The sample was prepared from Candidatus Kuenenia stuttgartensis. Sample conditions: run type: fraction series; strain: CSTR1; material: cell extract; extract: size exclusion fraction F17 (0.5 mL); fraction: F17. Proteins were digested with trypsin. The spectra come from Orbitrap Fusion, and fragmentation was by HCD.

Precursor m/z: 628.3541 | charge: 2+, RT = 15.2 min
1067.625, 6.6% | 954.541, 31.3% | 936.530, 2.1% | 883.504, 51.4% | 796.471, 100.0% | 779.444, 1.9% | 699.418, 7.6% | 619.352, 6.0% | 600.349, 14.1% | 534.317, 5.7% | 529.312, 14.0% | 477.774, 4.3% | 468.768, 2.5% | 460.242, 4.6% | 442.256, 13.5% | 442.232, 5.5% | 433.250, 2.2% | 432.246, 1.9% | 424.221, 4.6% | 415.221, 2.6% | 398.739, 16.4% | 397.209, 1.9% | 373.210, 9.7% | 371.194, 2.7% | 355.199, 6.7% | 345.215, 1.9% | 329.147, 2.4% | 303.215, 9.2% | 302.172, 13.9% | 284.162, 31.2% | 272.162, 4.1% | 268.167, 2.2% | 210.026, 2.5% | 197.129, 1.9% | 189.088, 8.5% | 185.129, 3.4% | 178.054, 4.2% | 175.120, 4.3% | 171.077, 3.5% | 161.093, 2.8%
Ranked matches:
1. STLASPVAPEKR	high, 99%
Molecular formula: C54H94N16O18; Mass error: +0.4 ppm; Bonds covered: 9 of 11; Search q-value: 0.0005; Protein's organism: Kuenenia stuttgartiensis; Residues the ladder does not order: S1-T2, P9-E10
Assigned peaks: [(175.120, "y1"), (303.215, "y2"), (529.312, "y4"), (600.349, "y5"), (699.418, "y6"), (796.471, "y7"), (398.739, "y7(2+)"), (883.504, "y8"), (442.256, "y8(2+)"), (954.541, "y9"), (477.774, "y9(2+)"), (1067.625, "y10"), (534.317, "y10(2+)"), (189.088, "b2"), (302.172, "b3"), (373.210, "b4"), (460.242, "b5"), (779.444, "y7-NH3"), (433.250, "y8-H2O(2+)"), (936.530, "y9-H2O"), (468.768, "y9-H2O(2+)"), (171.077, "b2-H2O"), (284.162, "b3-H2O"), (355.199, "b4-H2O"), (442.232, "b5-H2O"), (161.093, "a2"), (345.215, "a4"), (432.246, "a5"), (619.352, "parent-H2O(2+)"), (185.129, "internal LA"), (197.129, "internal PV"), (268.167, "internal PVA"), (272.162, "internal LAS"), (397.209, "internal VAPE")]